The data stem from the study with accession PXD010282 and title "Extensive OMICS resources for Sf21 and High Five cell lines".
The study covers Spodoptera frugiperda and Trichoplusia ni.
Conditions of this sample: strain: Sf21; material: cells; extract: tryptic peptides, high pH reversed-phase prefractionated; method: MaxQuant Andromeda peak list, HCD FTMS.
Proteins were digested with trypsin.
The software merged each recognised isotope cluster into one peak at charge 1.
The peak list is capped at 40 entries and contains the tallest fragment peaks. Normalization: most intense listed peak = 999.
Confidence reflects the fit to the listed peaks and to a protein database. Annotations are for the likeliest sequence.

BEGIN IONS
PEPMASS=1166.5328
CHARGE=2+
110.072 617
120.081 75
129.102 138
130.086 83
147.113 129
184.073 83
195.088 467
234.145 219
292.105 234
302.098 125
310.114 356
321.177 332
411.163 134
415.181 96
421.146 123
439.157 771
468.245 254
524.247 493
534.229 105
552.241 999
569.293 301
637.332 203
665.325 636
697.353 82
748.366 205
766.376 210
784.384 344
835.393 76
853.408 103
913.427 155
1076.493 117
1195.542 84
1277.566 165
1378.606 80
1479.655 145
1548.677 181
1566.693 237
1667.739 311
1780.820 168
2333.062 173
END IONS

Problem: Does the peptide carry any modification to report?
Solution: No, there is none to report.

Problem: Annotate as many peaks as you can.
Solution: 110.07 (immonium H), 120.08 (immonium F), 129.10 (y1-H2O), 130.09 (y1-NH3), 147.11 (y1), 195.09 (b2), 234.15 (y2), 292.11 (b3-H2O), 302.10 (internal-GDE), 310.11 (b3), 321.18 (y3), 411.16 (a4), 415.18 (internal-GDEI), 421.15 (b4-H2O), 439.16 (b4), 468.25 (y4), 524.25 (a5), 534.23 (b5-H2O), 552.24 (b5), 569.29 (y5), 637.33 (a6), 665.33 (b6), 697.35 (y6), 748.37 (b7-H2O), 766.38 (b7), 784.38 (y7), 835.39 (b8-H2O), 853.41 (b8), 913.43 (y8), 1076.49 (y9), 1277.57 (y11), 1378.61 (y12), 1479.66 (y13), 1548.68 (b14), 1566.69 (y14), 1667.74 (y15), 1780.82 (y16)

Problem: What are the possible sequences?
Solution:
1. HGDEIITSTTSNYESQTFSSK 99%